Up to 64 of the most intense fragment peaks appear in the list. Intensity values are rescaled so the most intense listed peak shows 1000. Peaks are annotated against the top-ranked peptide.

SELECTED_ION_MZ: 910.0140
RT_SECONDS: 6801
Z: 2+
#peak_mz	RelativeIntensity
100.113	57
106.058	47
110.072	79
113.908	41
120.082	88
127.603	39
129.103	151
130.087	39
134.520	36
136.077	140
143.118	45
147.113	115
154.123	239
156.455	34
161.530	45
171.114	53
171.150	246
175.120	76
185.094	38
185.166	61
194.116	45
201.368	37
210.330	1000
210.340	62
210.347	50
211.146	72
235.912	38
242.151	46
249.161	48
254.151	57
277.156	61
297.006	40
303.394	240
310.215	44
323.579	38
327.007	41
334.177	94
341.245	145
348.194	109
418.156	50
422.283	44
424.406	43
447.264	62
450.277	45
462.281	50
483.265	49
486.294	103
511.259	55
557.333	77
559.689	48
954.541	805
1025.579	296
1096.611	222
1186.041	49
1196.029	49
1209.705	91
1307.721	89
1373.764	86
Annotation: {"136.08": "imm(Y)", "143.12": "a2", "171.11": "b2", "175.12": "y1", "334.18": "b3", "348.19": "int(AYL)", "447.26": "b4", "511.26": "int(AYLY)", "954.54": "y9", "1025.58": "y10", "1096.61": "y11", "1209.71": "y12"}
Candidate peptides:
- VAYLYLAAPSTAPVVQR 0.99
PTMs: none; Formula: C85H135N21O23; Calculated monoisotopic mass: 1818.0040 Da; Intensity explained: 33%; Bonds covered: 8 of 16; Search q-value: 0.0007; Source protein: V-type proton ATPase subunit S1 (VhaAC45, Q7JR49); Protein positions: 165-181; Organism: Drosophila melanogaster; Order not shown by the fragments: V1-A2, P9-Q16

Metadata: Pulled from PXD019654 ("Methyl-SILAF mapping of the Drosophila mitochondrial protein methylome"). The sample is from Drosophila melanogaster. Proteolysis was carried out with trypsin. Fragmentation was carried out by HCD.